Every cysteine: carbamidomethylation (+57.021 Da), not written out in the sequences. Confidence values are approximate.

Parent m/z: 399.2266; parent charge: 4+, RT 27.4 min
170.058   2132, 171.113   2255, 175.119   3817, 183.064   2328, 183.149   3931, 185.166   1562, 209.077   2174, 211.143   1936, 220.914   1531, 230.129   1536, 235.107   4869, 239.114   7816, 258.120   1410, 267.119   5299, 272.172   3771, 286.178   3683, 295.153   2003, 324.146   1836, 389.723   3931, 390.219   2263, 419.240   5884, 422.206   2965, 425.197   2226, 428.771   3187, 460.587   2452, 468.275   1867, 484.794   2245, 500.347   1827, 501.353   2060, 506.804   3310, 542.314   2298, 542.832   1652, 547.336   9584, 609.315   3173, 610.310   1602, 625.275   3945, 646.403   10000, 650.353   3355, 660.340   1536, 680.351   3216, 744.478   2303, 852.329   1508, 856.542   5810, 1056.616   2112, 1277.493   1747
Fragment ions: y1 = 175.119, y2 = 272.172, y3 = 419.240, y4 = 547.336, y5 = 646.403, y7 = 856.542, y7(2+) = 428.771, y9 = 1056.616, y11(3+) = 460.587, b5 = 609.315
Top candidate: ITHWAEPIVKFPR
Posterior probability: 99%
Precursor mass error: -3.4 ppm
Explained intensity: 35%
Backbone bonds with an ion: 9 of 12
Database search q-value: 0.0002

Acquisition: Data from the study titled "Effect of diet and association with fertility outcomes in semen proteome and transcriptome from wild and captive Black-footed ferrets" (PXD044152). Biological source: Mustela nigripes. Sample conditions: material: semen (pooled by diet group); method: C18 nanoLC 60 min, Orbitrap Exploris 480, data-dependent acquisition. The enzyme used for digestion was trypsin.